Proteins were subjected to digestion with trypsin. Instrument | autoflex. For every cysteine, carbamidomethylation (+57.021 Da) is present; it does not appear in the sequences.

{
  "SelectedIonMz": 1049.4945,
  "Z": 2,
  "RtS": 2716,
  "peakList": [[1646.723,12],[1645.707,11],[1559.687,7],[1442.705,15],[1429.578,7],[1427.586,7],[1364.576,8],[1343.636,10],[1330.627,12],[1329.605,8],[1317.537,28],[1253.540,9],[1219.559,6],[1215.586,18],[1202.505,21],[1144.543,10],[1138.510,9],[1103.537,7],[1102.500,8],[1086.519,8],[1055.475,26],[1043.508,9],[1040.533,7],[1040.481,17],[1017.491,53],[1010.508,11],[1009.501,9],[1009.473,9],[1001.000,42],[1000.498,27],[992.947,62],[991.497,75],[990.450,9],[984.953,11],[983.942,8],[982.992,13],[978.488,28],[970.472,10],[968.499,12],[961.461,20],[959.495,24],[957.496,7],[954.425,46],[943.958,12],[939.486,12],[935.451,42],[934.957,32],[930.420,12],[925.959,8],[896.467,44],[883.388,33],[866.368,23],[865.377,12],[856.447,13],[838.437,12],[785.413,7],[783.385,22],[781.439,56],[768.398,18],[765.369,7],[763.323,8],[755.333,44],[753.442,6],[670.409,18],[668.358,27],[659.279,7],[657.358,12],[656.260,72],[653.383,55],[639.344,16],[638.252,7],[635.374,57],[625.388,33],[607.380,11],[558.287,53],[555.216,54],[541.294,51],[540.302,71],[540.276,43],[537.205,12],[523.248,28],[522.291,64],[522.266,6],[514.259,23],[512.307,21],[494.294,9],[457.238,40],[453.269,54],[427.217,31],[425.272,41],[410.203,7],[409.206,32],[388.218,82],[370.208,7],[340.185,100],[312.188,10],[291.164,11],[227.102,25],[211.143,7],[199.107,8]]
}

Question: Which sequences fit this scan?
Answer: IPEISIQDM[+15.9949]TAQVTS[+79.9663]PSGK (firm)

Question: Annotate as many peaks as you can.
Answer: int(PE-CO) = 199.107; b2 = 211.143; int(PE) = 227.102; y3 = 291.164; a3 = 312.188; b3 = 340.185; y4-H2O = 370.208; y4 = 388.218; a4 = 425.272; int(PEIS) = 427.217; b4 = 453.269; y5-H3PO4 = 457.238; a5 = 512.307; b5-H2O = 522.291; y5-H2O = 537.205; b5 = 540.302; y5 = 555.216; y6-H3PO4 = 558.287; a6 = 625.388; b6-H2O = 635.374; y6-H2O = 638.252; b6 = 653.383; y6 = 656.260; y7-H3PO4 = 657.358; y12++ = 659.279; int(PEISIQ) = 668.358; a7 = 753.442; y7 = 755.333; b7 = 781.439; y8-H3PO4 = 785.413; y9-H3PO4 = 856.447; y8-H2O = 865.377; y8-NH3 = 866.368; y8 = 883.388; b8 = 896.467; y18-H3PO4++ = 943.958; y9 = 954.425; y10-H3PO4 = 957.496; y18-H2O++ = 983.942; y18++ = 992.947; parent-H3PO4++ = 1000.498; parent-H3PO4++ M+1 = 1001.000; parent-CH4SO++ = 1017.491; parent-H2O++ = 1040.481; b9 = 1043.508; y10 = 1055.475; y11-CH4SO = 1138.510; b10 = 1144.543; y11 = 1202.505; b11 = 1215.586; y12-H3PO4 = 1219.559; y12-CH4SO = 1253.540; y12 = 1317.537; b12 = 1343.636; y13-H2O = 1427.586; b13 = 1442.705; y15 = 1645.707; y15 M+1 = 1646.723

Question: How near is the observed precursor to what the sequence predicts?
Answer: The calculated m/z is 1049.4923, so the error is +2.1 ppm.

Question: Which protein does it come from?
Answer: Filamin-A (FLNA, P21333), residues 2166 to 2184.

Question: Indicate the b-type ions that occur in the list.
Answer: b2, b3, b4, b5, b6, b7, b8, b9, b10, b11, b12 and b13.

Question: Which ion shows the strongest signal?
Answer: Ion: b3. m/z: 340.185. Corresponds to the first 3 residues (IPE), charge 1+.